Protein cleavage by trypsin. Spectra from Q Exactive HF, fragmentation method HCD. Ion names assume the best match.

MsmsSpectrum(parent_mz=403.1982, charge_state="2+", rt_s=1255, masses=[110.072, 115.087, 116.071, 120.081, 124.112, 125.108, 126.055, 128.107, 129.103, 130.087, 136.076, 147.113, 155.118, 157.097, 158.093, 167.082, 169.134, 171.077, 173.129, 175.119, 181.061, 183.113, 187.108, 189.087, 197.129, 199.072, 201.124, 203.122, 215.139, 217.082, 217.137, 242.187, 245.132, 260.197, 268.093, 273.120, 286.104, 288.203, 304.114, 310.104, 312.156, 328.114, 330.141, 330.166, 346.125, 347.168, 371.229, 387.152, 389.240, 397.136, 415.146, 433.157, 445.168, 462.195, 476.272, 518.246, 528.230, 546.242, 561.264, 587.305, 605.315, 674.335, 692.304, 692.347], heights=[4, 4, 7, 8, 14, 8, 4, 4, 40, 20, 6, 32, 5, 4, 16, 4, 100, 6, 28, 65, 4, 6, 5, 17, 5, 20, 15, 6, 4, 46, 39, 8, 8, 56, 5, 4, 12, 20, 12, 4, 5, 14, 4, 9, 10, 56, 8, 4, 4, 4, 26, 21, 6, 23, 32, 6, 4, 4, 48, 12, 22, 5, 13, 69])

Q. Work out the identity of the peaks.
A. 175.119 = y1, 347.168 = y3, 462.195 = y4, 561.264 = y5, 692.304 = y6, 245.132 = b2, 158.093 = y1-NH3, 273.120 = y2-NH3, 330.141 = y3-NH3, 445.168 = y4-NH3, 217.137 = a2, 387.152 = int. VDGD

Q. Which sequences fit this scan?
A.
1) LMVDGDR | 0.99

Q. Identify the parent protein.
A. Plastin-3 (Pls3, Q99K51), residues 60 to 66.

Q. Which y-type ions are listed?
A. y1, y3, y4, y5 and y6.

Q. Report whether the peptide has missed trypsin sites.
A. No.